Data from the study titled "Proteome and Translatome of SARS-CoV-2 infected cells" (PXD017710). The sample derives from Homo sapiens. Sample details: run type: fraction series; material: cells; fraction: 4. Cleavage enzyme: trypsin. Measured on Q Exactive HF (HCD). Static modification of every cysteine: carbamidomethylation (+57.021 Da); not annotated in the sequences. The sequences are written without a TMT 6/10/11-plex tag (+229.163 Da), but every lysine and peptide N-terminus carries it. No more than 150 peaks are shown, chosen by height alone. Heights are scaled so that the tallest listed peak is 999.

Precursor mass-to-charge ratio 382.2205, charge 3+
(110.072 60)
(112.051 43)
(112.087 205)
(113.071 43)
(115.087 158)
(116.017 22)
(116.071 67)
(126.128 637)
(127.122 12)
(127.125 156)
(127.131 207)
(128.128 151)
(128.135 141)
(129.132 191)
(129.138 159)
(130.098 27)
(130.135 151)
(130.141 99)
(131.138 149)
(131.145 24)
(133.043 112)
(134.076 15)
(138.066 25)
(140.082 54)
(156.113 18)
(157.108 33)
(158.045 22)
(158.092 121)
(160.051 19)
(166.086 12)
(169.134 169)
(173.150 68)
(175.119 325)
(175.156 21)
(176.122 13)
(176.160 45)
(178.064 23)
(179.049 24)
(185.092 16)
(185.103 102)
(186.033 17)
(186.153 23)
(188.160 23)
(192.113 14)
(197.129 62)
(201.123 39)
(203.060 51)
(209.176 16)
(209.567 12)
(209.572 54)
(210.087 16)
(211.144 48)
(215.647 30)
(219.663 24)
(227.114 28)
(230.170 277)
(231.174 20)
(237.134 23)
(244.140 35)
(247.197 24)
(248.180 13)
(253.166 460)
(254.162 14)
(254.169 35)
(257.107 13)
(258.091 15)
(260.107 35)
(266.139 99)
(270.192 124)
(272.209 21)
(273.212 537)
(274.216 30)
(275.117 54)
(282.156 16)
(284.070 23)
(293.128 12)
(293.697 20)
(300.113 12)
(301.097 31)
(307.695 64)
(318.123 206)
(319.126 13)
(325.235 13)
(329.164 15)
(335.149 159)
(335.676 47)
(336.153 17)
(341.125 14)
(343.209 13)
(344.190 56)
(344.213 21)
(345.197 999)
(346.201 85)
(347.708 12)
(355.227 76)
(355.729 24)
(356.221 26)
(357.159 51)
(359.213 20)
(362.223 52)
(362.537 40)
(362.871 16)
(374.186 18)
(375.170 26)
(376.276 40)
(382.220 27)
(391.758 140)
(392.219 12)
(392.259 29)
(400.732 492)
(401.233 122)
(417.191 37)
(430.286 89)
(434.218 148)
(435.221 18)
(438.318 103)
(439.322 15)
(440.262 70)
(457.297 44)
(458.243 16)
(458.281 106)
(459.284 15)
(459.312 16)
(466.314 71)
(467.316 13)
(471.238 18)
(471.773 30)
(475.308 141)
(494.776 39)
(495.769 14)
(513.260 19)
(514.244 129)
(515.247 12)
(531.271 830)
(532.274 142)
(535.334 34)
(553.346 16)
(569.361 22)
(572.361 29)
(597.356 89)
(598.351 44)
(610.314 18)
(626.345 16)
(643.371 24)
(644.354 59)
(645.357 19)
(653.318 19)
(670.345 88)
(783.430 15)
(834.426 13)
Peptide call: DIRPVCR [very strong, 99%]
Theoretical neutral mass: 1143.6386 Da
Precursor mass error: +1.0 ppm
Share of listed intensity explained: 66%
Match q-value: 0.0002
From protein: ATP-dependent RNA helicase DDX39A (DDX39A, O00148)
Position in protein: 233-239
Organism: Homo sapiens
Residues whose order the peaks leave open: none
Peak assignments: 175.119 y1, 335.149 y2, 434.218 y3, 531.271 y4, 266.139 y4^2, 344.190 y5^2, 400.732 y6^2, 345.197 b1, 458.281 b2, 307.695 b3^2, 356.221 b4^2, 157.108 y1-18, 158.092 y1-17, 318.123 y2-17, 417.191 y3-17, 513.260 y4-18, 514.244 y4-17, 670.345 y5-17, 335.676 y5-17^2, 783.430 y6-17, 392.219 y6-17^2, 597.356 b3-17, 347.708 b4-17^2, 430.286 a2, 382.220 precursor^3, 169.134 PV-28 internal, 197.129 PV internal, 254.162 RP internal, 260.107 VC internal, 270.192 IR internal, 357.159 PVC internal, 466.314 IRPV internal, 112.087 imm(R-17), 133.043 imm(C(cam)), 230.170 intact tag, 126.128 reporter ion, 127.122 reporter ion, 127.125 reporter ion, 127.131 reporter ion, 128.128 reporter ion, 128.135 reporter ion, 129.132 reporter ion, 129.138 reporter ion, 130.135 reporter ion, 130.141 reporter ion, 131.138 reporter ion, 131.145 reporter ion, 176.122 y1+i, 231.174 intact tag+i, 319.126 y2-17+i, 336.153 y2+i, 346.201 b1+i, 401.233 y6^2+i, 435.221 y3+i, 459.284 b2+i, 467.316 IRPV internal+i, 515.247 y4-17+i, 532.274 y4+i